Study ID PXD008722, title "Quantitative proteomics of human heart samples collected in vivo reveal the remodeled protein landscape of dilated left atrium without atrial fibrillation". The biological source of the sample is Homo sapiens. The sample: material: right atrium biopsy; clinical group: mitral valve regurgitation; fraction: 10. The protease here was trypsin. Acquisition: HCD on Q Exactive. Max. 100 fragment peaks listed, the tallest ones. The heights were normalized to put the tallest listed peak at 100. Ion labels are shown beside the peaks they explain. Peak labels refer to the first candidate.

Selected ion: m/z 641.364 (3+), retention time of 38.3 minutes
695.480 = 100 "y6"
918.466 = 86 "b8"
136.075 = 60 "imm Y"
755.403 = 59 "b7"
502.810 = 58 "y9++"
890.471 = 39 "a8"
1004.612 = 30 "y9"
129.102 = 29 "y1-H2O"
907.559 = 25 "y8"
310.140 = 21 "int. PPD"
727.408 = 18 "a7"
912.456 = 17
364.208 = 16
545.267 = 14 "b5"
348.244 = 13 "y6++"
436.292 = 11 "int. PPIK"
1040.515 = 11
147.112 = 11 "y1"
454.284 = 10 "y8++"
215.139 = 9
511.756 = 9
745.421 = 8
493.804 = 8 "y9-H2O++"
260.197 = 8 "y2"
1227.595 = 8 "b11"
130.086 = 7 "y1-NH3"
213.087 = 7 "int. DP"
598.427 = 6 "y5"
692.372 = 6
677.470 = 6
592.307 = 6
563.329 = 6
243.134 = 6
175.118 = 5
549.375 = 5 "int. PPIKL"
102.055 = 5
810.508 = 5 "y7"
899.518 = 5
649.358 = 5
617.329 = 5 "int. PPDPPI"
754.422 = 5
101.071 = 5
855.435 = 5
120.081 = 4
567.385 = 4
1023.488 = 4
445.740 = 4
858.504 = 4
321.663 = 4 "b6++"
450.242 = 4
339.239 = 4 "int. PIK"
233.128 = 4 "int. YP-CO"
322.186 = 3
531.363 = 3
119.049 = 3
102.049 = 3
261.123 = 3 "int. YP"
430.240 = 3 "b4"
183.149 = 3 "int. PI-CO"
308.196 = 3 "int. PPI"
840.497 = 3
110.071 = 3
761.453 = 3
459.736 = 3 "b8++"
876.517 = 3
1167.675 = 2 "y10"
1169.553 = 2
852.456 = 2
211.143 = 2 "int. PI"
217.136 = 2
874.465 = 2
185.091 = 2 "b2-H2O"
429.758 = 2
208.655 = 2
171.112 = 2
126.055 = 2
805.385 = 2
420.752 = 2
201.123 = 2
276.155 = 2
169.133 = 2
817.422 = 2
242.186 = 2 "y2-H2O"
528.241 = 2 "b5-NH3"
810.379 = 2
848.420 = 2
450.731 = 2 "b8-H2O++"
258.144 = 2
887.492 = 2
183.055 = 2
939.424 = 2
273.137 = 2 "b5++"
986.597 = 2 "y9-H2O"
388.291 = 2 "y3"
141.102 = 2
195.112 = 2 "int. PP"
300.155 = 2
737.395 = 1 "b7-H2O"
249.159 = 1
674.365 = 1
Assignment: TTARDPIYPPDPPIKLK
Chance of being right: 0.99
Calculated monoisotopic mass: 1921.0673 Da; Explained intensity: 75%; Backbone bonds with an ion: 12 of 16; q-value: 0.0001; Protein's organism: Homo sapiens; Measured neutral mass: 1921.070 Da; Residues the ladder does not order: T1-R4, P13-I14